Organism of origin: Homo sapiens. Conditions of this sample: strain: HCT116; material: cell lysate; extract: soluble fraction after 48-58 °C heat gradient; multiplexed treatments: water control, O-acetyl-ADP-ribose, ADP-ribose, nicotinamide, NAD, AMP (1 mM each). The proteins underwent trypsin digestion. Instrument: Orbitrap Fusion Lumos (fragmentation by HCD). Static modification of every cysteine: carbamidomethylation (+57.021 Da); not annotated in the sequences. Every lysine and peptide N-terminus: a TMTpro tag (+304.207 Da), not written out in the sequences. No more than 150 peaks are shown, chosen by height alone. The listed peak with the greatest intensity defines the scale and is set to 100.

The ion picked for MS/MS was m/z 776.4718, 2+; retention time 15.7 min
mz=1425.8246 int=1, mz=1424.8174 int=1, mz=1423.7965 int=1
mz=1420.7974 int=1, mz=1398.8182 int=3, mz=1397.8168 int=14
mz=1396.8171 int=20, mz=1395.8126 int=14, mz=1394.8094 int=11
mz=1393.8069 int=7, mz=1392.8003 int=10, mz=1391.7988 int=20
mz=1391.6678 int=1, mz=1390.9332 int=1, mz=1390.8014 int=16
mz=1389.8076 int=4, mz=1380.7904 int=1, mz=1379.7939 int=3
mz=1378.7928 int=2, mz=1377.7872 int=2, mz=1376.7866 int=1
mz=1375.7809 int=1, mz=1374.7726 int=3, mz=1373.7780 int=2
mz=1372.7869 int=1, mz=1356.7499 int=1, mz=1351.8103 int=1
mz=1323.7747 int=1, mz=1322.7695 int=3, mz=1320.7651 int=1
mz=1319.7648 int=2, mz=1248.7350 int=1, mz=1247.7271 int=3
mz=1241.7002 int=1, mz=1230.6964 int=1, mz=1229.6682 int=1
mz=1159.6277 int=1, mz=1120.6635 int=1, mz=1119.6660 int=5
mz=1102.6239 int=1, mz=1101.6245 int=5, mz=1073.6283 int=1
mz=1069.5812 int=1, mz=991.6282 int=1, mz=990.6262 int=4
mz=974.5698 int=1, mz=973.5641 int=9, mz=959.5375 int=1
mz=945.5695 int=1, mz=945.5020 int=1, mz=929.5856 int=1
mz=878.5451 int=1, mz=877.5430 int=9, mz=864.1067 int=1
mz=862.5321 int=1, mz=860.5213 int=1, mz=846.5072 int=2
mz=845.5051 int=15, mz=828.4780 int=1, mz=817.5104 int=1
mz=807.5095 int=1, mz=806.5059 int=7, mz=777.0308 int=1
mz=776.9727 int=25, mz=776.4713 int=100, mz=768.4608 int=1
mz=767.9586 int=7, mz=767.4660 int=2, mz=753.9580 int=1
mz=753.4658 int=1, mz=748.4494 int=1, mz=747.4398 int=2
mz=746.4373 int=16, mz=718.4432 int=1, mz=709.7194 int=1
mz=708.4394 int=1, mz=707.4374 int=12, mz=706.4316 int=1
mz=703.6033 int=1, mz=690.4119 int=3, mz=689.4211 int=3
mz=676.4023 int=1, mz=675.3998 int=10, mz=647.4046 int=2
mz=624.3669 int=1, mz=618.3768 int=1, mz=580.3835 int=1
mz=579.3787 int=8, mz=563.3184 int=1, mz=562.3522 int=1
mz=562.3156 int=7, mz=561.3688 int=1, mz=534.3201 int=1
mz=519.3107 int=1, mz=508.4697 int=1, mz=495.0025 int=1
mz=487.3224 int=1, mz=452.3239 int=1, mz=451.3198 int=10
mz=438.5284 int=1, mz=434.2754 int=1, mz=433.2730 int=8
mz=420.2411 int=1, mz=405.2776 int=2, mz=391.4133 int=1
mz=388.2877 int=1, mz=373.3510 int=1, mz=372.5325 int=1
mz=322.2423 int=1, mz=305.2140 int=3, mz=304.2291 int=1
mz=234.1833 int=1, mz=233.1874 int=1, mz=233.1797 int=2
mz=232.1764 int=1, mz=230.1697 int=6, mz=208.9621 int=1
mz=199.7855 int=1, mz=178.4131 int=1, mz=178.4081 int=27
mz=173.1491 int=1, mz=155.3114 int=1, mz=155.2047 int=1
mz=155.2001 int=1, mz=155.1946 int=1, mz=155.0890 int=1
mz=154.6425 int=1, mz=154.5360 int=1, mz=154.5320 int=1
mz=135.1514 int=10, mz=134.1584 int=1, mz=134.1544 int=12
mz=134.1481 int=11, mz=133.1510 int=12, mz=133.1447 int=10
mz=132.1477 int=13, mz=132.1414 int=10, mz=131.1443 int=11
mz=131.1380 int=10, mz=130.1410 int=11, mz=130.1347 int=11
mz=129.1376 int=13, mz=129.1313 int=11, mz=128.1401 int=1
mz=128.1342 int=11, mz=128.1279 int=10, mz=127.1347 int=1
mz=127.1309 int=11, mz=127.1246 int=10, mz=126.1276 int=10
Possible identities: {"QELAVQQK": "almost certain, 99%"}
Mods: only the fixed ones; Chemical formula: C56[13C]14H120N14[15N]4O20; Calculated mass: 1550.9277 Da; Precursor error: +0.8 ppm; Explained intensity: 70%; Protein: Nuclear distribution protein nudE homolog 1 (NDE1, Q9NXR1); Measured neutral mass: 1550.929 Da; Order taken from the database: none
Matched peaks: reporter (126.13); reporter (127.12); reporter (127.13); reporter (127.13); reporter (128.13); reporter (128.13); reporter (128.14); reporter (129.13); reporter (129.14); reporter (130.13); reporter (130.14); reporter (131.14); reporter (131.14); reporter (132.14); reporter (132.15); reporter (133.14); reporter (133.15); reporter (134.15); reporter (134.15); reporter (134.16); reporter (135.15); whole tag (305.21); a1 (405.28); b1 (433.27); b1+i (434.28); y1 (451.32); y1+i (452.32); a2 (534.32); y2-H2O (561.37); b2 (562.32); y2-NH3 (562.35); b2+i (563.32); y2 (579.38); y2+i (580.38); a3 (647.40); b3 (675.40); b3+i (676.40); y3-NH3 (690.41); y3 (707.44); y3+i (708.44); a4 (718.44); b4 (746.44); b4+i (747.44); b4+2i (748.45); p-H2O(2+) (767.47); p-NH3(2+) (767.96); p-NH3(2+)+i (768.46); p(2+) (776.47); p(2+)+i (776.97); y4 (806.51); y4+i (807.51); a5 (817.51); b5-NH3 (828.48); b5 (845.51); b5+i (846.51); y5-NH3 (860.52); y5 (877.54); y5+i (878.55); a6 (945.57); b6 (973.56); b6+i (974.57); y6 (990.63); y6+i (991.63); a7 (1073.63); b7 (1101.62); b7+i (1102.62); y7 (1119.67); y7+i (1120.66)